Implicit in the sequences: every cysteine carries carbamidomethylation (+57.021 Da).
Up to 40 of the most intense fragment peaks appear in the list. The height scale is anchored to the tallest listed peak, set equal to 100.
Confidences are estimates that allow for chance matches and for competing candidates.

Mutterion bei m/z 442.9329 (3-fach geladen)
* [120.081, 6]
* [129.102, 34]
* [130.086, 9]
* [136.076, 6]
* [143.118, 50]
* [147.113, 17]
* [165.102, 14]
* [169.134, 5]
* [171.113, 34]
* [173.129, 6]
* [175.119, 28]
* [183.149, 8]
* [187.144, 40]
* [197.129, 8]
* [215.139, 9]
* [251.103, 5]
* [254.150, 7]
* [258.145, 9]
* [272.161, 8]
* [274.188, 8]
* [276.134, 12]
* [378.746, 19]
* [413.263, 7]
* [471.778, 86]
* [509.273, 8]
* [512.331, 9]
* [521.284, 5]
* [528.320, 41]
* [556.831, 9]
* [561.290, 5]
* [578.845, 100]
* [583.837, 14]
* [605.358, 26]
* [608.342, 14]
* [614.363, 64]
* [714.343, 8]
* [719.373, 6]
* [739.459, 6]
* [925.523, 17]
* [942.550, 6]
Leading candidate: VATIGENLVVRR
Confidence: secure, 99%
Molecular formula: C57H103N19O17; Monoisotopic mass: 1325.7779 Da; Error: -0.8 ppm; Cleavages seen: 6 of 11; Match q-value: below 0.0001; Protein match: Elongation factor Ts (tsf, A0AA86DXB7); Position in protein: 131-142; Protein's organism: Sulfurospirillum multivorans; Measured neutral mass: 1325.777 Da
Assigned peaks: {"578.845": "y10^2", "471.778": "y8^2", "614.363": "y11^2", "143.118": "a2", "528.320": "y9^2", "187.144": "internal TI-28", "171.113": "b2", "175.119": "y1", "605.358": "y11-18^2", "378.746": "y6^2", "925.523": "y8-17", "512.331": "y4-17", "215.139": "internal TI", "197.129": "internal TI-18", "272.161": "b3", "413.263": "y3-17", "254.150": "b3-18", "942.550": "y8", "739.459": "y6-17"}

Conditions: Species in the dataset: Sulfurospirillum multivorans and Sulfurospirillum cavolei NBRC 109482. Experimental condition: material: cells; extract: crude extract, short SDS gel cleanup. The protease used was trypsin. Instrument used: Orbitrap Fusion. Fragmentation used: HCD.